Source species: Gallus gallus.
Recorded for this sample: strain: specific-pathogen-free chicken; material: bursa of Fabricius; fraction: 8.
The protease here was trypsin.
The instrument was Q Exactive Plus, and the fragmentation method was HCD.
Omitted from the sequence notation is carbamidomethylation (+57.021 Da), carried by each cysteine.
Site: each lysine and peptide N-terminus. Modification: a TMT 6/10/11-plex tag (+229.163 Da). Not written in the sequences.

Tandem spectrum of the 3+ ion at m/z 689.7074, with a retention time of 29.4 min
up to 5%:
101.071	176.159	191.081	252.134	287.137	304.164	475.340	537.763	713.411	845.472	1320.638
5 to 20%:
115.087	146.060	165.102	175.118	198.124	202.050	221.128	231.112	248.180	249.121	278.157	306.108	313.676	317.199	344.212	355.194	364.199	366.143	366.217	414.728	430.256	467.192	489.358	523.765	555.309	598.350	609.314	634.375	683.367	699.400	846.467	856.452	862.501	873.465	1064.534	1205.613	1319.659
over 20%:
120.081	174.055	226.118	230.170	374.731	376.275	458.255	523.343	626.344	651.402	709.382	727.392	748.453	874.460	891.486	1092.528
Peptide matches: {"NNPATFW(+31.99)INPQFK": 0.90}
Modified residues: dioxidation on W7
Formula: C91[13C]8H145N21[15N]2O25
Calculated monoisotopic mass: 2066.0991 Da
Error: +0.6 ppm
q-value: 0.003
Neutral mass: 2066.100 Da
Fragment assignments:
y4+	748.453
y2+	523.343
y1+	376.275
b2+	458.255
F immonium	120.081
b5+	727.392
tag ion	230.170
b4+	626.344
b7+	1092.528
y4++	374.731
int. PQ	226.118
b5-H2O+	709.382
y3+	651.402
b6+	874.460
y5+	862.501
y3-NH3+	634.375
a7+	1064.534
y4-NH3++	366.217
int. FW(+31.99)	366.143
b1+	344.212
a4+	598.350
b9+	1319.659
int. TF-CO	221.128
a6+	846.467
a5+	699.400
b3+	555.309
int. TFW(+31.99)	467.192
a2+	430.256
b6-H2O+	856.452
int. TF	249.121
b8+	1205.613
int. PQ-CO	198.124
int. TF-H2O	231.112
b4-NH3+	609.314
Q immonium	101.071
y5-NH3+	845.472